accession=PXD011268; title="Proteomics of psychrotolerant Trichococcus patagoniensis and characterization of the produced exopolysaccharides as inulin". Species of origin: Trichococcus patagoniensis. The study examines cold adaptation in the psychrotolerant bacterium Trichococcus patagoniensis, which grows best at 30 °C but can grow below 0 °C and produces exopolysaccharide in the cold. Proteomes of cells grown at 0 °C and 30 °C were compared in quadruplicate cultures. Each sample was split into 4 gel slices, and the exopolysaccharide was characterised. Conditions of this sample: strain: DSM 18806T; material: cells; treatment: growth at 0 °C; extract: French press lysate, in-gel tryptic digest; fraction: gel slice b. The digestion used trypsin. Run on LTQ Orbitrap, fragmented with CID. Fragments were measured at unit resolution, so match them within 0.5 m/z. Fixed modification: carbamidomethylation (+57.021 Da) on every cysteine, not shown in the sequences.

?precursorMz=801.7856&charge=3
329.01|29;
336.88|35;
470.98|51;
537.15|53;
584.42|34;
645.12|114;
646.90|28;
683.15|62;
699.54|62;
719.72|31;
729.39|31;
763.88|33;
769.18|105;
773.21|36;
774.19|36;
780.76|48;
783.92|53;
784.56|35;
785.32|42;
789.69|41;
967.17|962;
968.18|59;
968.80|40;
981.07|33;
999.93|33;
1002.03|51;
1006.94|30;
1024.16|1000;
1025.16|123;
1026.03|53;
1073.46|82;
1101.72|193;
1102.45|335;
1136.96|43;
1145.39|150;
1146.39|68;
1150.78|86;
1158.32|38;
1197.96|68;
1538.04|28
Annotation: 769.18 y(14)^2; 967.17 y(18)^2; 645.12 y(18)^3; 1024.16 y(19)^2; 683.15 y(19)^3; 1073.46 y(20)^2; 1102.45 y(21)^2; 1145.39 y(22)^2; 780.76 b(15)^2
Best candidate: ISGVNPADISVLMVYVTQGKIAK
Conf.: 90%
Modified residues: none | Molecular formula: C108H183N27O32S | Error: +4.4 ppm | Intensity explained: 64% | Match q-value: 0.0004 | From protein: tRNA uridine 5-carboxymethylaminomethyl modification enzyme MnmG (mnmG, A0A2T5IIG2) | Protein positions: 606-628 | Measured neutral mass: 2402.335 Da | Order not fixed by the main ion series: P6-I9, S10-Y15, V16-K23